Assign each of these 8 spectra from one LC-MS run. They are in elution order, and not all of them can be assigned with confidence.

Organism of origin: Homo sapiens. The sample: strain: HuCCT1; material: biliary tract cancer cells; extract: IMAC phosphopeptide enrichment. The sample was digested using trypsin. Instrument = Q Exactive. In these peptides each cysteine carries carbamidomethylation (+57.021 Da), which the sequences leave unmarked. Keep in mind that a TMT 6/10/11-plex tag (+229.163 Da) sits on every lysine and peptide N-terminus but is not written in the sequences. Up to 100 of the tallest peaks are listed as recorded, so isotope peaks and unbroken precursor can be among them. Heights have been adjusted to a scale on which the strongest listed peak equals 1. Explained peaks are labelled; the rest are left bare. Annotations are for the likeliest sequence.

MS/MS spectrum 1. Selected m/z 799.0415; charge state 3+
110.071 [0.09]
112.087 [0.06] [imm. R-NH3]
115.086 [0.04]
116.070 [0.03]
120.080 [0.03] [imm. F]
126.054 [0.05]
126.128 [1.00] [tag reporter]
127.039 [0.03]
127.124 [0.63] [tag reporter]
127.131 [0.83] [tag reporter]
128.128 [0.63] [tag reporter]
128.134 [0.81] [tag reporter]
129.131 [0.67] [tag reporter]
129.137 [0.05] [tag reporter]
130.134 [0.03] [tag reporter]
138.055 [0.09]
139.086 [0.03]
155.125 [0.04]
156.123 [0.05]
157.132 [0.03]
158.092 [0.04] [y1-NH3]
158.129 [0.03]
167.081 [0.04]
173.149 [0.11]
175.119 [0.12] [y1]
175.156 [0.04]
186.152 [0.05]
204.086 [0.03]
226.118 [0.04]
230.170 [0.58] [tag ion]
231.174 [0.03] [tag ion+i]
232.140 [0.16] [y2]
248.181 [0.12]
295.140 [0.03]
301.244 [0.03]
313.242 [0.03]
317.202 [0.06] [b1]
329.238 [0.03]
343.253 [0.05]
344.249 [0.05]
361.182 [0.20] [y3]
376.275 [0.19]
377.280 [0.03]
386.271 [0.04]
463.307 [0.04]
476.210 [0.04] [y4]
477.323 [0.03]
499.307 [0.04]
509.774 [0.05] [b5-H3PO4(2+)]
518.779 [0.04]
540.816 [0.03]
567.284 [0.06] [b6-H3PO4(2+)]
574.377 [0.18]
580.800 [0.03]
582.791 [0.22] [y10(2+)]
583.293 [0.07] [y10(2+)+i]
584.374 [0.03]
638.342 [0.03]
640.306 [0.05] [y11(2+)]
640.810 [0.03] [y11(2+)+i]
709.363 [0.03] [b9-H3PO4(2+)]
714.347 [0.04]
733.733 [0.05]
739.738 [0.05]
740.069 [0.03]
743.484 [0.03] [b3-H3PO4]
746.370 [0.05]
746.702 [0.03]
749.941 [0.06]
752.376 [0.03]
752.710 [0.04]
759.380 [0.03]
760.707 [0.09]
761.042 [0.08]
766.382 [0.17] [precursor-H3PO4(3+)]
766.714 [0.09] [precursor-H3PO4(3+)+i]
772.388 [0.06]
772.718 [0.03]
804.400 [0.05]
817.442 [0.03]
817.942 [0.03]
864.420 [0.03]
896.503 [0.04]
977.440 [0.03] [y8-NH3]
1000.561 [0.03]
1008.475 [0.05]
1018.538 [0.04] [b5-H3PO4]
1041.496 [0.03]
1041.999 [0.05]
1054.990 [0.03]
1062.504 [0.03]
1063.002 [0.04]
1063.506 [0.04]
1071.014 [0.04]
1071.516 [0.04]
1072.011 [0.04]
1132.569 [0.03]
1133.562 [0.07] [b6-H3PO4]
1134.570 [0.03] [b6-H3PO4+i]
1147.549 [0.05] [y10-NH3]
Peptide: SKS[Phospho]CDDGLNTFRDEGR [95%]

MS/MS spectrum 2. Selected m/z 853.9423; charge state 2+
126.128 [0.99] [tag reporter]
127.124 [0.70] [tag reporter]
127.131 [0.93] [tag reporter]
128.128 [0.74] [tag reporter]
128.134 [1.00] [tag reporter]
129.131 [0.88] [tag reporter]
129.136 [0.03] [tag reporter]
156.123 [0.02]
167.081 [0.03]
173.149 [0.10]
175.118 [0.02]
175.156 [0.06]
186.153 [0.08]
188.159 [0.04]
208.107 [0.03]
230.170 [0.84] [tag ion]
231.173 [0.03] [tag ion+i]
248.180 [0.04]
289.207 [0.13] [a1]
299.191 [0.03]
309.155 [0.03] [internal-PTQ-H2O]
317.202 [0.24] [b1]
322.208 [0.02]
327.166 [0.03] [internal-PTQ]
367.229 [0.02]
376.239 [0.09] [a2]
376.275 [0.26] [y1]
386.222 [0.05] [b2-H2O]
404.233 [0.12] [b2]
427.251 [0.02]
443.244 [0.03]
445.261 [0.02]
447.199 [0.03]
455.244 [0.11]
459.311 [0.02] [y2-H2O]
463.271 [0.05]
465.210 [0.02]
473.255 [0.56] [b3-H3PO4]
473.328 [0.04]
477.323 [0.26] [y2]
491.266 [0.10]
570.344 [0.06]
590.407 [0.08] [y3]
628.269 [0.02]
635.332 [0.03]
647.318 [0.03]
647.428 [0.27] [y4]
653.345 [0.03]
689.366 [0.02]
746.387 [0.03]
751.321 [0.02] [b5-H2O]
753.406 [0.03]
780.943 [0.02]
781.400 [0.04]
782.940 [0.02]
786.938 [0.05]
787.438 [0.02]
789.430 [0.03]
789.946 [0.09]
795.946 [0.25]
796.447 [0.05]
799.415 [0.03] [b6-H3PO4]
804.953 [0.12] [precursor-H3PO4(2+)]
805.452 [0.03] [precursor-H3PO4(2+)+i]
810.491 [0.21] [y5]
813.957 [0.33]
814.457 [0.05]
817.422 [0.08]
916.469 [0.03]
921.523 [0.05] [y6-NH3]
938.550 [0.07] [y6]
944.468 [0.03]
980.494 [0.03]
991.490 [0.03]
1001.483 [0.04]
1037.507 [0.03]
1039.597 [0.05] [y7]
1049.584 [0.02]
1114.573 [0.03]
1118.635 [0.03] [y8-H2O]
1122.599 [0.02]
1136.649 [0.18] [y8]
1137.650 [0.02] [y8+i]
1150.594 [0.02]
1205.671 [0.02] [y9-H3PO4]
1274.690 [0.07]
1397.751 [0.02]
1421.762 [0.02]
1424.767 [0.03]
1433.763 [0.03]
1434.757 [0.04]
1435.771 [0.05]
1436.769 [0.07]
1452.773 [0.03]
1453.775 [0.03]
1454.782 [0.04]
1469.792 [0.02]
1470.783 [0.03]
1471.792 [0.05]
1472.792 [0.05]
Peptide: SSS[Phospho]PTQYGLTK [98%]

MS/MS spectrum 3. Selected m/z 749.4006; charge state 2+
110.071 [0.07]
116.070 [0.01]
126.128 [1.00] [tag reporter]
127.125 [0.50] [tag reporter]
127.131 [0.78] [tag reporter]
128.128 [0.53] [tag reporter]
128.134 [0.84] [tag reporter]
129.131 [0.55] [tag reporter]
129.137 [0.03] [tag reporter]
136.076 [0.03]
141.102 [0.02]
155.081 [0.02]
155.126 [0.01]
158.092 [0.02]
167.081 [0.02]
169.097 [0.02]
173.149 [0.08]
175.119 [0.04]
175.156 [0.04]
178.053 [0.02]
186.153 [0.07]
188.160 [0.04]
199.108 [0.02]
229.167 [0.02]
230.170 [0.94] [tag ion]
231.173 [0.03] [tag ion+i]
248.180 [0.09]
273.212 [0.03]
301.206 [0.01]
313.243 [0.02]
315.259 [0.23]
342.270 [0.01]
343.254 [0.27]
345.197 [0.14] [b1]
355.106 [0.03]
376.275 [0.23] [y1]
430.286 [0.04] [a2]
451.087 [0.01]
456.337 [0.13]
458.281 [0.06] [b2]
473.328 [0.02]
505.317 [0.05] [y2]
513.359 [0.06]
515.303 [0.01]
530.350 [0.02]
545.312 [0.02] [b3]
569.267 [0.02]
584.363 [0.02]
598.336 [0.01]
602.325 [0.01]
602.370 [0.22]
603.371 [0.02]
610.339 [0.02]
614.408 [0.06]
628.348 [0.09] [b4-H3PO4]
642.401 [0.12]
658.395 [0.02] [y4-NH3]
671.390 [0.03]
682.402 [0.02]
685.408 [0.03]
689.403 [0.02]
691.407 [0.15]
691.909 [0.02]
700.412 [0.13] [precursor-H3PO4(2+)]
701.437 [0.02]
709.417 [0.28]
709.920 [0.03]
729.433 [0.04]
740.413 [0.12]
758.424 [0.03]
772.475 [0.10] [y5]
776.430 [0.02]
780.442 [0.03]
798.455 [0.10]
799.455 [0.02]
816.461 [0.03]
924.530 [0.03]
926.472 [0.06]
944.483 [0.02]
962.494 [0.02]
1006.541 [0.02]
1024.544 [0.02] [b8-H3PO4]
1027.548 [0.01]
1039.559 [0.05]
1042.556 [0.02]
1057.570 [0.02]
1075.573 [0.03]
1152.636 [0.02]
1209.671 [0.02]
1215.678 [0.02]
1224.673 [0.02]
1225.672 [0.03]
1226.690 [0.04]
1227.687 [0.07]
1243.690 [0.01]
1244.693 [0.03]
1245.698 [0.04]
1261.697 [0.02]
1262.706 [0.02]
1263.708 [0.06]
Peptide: DLST[Phospho]PGLEK [98%]

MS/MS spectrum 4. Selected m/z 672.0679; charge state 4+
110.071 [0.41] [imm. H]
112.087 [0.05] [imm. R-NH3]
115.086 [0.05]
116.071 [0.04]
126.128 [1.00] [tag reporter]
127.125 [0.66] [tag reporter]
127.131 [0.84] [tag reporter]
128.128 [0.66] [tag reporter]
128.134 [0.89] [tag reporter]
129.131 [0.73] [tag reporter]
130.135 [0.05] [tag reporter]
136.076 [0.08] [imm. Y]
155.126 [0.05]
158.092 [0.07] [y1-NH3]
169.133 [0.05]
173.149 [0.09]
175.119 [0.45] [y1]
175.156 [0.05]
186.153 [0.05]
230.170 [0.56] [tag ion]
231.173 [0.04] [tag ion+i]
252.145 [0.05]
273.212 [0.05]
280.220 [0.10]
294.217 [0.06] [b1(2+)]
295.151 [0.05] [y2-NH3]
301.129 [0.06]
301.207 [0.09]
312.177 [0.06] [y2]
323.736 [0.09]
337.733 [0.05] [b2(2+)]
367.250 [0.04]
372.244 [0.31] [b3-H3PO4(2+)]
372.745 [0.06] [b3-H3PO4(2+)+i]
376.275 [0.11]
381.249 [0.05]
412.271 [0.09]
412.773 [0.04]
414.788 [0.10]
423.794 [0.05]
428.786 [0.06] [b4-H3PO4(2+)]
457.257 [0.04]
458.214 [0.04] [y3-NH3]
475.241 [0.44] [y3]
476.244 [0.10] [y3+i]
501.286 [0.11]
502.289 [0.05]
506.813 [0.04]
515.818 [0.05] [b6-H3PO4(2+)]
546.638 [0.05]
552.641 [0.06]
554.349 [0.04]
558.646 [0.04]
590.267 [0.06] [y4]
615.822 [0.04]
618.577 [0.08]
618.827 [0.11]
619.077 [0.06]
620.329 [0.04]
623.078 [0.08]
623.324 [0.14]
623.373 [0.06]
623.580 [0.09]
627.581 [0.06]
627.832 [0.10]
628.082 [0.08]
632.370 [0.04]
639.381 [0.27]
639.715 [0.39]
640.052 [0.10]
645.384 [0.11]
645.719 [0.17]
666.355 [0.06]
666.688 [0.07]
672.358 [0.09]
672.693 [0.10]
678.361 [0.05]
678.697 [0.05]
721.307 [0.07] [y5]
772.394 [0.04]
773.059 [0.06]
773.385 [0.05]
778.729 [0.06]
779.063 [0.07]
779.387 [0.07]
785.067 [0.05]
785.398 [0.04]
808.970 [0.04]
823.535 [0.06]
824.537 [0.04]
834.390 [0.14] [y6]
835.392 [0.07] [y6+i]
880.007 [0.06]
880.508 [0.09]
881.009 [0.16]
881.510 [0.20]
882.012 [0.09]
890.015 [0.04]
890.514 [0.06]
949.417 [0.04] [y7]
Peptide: KSS[Phospho]ISSIS[Phospho]GRDDLMDYHR [45%] / KSS[Phospho]IS[Phospho]SISGRDDLMDYHR [15%] / KSS[Phospho]ISS[Phospho]ISGRDDLMDYHR [15%] / KSSISS[Phospho]IS[Phospho]GRDDLMDYHR [5%] / something unlisted [20%]
Positional isomers that this scan does not fully resolve.

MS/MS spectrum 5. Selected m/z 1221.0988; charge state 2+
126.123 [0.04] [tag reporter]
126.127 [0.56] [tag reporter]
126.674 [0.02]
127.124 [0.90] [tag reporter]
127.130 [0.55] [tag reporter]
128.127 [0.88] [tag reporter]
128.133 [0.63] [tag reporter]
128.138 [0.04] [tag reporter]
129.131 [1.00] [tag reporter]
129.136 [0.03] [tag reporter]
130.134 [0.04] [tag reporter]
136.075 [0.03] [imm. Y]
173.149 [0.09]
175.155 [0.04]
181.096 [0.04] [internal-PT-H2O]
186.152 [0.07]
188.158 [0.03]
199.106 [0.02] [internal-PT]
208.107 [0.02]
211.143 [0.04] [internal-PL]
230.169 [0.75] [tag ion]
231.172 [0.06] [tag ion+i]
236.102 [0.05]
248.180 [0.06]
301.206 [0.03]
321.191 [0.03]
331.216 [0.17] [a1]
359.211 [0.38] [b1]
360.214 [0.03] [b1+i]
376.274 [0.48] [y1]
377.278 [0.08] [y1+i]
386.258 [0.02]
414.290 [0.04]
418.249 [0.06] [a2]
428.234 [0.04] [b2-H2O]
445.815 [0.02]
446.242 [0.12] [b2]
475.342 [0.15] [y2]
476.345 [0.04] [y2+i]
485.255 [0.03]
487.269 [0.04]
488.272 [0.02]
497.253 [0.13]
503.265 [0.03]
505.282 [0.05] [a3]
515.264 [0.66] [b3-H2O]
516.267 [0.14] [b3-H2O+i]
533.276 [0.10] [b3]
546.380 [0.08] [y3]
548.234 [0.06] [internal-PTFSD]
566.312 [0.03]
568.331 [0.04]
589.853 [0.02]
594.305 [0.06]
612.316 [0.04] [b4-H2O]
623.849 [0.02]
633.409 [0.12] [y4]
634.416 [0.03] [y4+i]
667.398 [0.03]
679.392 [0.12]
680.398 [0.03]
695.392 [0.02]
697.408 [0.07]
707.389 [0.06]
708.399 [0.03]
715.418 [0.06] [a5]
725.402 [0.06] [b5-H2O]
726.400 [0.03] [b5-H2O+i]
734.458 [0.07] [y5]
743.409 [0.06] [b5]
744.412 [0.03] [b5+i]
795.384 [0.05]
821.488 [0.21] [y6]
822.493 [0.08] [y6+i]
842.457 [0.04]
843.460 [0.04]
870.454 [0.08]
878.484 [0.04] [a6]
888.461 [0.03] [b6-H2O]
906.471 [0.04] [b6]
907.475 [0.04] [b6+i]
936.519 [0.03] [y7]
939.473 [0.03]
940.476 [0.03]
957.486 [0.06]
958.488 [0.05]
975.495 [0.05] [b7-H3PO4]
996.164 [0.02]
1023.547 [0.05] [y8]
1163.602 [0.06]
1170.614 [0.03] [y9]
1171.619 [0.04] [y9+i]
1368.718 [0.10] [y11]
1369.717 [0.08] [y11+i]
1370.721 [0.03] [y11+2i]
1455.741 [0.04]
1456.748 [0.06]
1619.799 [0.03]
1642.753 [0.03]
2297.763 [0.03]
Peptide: ESSPLYS[Phospho]PTFSDSTSAVK [99%]

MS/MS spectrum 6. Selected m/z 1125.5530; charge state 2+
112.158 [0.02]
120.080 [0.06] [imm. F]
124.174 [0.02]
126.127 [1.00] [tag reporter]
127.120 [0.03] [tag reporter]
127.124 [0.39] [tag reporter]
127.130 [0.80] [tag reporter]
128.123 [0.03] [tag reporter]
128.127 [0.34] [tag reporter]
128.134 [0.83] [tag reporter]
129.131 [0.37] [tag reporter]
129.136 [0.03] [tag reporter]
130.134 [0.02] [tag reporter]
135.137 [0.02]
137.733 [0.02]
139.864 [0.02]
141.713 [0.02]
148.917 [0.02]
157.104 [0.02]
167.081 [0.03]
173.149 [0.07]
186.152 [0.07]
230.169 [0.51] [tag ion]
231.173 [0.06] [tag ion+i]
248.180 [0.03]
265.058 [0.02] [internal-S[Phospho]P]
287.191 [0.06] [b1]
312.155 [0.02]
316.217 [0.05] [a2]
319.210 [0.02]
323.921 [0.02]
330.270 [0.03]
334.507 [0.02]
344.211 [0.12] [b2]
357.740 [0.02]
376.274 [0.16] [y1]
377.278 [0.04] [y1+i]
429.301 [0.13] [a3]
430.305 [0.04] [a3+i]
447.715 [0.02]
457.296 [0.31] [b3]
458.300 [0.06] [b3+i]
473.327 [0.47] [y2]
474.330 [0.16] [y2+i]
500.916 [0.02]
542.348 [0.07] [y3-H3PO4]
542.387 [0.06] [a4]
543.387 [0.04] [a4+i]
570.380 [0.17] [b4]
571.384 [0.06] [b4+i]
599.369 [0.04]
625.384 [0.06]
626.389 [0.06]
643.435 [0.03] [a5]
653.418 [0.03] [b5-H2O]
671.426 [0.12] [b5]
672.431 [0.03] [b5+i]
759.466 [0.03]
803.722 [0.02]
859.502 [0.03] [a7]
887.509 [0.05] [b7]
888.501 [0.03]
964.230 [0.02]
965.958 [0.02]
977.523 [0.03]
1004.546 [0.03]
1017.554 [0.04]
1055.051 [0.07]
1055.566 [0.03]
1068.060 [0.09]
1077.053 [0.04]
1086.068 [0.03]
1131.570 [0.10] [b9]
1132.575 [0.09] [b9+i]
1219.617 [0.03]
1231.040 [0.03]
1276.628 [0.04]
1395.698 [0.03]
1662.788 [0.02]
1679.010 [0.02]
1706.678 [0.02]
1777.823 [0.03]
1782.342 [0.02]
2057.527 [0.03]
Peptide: GGLLTSEEDSGFSTS[Phospho]PK [95%]

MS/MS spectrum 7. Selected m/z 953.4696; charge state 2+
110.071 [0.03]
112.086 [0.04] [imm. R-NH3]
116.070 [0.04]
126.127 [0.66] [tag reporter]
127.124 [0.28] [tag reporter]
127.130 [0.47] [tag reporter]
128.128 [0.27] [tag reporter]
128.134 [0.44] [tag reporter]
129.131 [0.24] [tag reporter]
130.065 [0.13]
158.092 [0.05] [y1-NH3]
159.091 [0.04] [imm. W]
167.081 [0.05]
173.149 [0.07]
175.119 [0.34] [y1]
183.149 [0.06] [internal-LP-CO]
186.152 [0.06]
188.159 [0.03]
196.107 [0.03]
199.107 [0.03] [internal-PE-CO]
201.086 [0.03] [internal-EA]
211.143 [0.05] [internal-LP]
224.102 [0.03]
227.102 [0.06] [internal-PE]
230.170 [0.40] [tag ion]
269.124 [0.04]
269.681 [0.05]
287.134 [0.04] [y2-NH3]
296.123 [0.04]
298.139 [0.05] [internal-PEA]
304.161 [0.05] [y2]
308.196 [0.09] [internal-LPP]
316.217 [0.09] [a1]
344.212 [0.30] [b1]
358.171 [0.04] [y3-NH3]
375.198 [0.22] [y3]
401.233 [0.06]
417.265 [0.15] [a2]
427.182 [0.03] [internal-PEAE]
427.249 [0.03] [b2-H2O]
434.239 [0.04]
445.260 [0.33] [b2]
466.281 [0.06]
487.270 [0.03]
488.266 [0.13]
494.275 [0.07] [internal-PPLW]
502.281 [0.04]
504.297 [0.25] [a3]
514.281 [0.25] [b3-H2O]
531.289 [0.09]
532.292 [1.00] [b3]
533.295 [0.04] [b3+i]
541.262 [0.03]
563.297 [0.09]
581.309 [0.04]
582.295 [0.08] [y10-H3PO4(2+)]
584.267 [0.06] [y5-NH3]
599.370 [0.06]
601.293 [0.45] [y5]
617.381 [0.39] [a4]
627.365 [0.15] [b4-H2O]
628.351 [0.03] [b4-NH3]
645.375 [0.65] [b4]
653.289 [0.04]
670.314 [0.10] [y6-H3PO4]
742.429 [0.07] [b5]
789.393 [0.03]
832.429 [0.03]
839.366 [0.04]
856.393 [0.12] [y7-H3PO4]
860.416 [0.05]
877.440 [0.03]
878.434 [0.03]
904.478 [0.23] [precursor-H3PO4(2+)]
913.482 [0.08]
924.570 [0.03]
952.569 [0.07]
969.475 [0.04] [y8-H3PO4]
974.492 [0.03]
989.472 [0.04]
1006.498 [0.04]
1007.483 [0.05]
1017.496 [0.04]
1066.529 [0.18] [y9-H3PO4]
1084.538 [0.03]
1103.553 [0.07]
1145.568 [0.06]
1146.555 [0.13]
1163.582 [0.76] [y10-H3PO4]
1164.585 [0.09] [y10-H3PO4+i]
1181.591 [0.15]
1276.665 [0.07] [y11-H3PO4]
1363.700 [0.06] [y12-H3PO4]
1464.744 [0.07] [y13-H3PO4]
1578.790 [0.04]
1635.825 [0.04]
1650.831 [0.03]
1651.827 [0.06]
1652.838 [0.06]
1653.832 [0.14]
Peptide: NTSLPPLWS[Phospho]PEAER [99%]

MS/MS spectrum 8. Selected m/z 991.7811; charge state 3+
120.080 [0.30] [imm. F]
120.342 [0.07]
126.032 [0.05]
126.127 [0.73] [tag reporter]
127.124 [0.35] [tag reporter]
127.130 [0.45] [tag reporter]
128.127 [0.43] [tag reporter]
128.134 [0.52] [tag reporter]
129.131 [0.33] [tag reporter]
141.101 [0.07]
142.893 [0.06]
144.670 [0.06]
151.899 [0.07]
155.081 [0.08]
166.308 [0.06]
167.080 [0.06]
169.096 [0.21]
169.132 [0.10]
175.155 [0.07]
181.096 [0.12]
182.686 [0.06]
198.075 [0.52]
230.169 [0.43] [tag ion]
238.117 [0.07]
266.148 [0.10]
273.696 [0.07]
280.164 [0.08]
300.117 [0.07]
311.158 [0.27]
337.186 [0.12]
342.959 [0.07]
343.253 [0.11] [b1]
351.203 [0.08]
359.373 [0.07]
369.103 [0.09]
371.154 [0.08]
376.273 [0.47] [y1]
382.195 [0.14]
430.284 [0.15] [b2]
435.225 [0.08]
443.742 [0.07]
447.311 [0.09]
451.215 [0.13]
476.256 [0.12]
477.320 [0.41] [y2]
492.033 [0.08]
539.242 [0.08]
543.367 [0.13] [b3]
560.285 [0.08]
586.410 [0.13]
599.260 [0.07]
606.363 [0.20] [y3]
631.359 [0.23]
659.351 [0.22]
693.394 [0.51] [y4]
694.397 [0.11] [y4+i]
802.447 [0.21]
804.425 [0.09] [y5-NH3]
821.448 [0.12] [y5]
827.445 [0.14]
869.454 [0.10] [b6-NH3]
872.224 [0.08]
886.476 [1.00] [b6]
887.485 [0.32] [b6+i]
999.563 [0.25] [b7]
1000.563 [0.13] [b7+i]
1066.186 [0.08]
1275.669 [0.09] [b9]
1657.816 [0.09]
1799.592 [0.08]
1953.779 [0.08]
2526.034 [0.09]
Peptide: LSLNNDIFEANS[Phospho]DS[Phospho]DQQSETK [99%]